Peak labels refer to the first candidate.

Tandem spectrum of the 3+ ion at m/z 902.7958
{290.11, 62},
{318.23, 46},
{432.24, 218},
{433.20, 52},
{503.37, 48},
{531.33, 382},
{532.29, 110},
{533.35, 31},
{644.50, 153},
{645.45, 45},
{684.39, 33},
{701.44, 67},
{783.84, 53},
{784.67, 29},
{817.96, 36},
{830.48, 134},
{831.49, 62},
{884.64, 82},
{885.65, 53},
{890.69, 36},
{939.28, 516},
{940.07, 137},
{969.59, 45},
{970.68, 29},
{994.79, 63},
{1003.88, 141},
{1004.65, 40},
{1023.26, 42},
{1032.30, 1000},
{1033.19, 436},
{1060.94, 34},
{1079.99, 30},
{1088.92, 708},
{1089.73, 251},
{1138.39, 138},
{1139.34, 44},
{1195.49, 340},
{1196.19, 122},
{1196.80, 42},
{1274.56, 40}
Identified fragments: 318.23 (b2) | 432.24 (b3) | 433.20 (b3 isotope) | 503.37 (a4) | 531.33 (b4) | 532.29 (b4 isotope) | 644.50 (b5) | 645.45 (b5 isotope) | 684.39 (b6-NH3) | 701.44 (b6) | 830.48 (b7) | 831.49 (b7 isotope) | 890.69 (y17(2+)) | 939.28 (y18(2+)) | 969.59 (y9) | 970.68 (y9 isotope) | 1003.88 (y19(2+)) | 1032.30 (y20(2+)) | 1088.92 (y21(2+)) | 1138.39 (y22(2+)) | 1195.49 (y23(2+))
Proposed peptide: (+57.02)-IFNVLGEPVDDLGPVDTGTTSPIHR [tentative]
Neutral mass: 2705.366 Da

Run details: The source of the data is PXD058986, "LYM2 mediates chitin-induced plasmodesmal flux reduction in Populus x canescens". The sample derives from Populus tremula x Populus alba. Experimental condition: strain: INRA 717-1B4; material: leaf; extract: chitin bead affinity pull-down, SDS-PAGE gel slice in-gel tryptic digest. Proteins were subjected to digestion with trypsin. For these measurements the instrument was LTQ Orbitrap Velos. Low-resolution MS/MS; allow 0.5 m/z on fragment masses.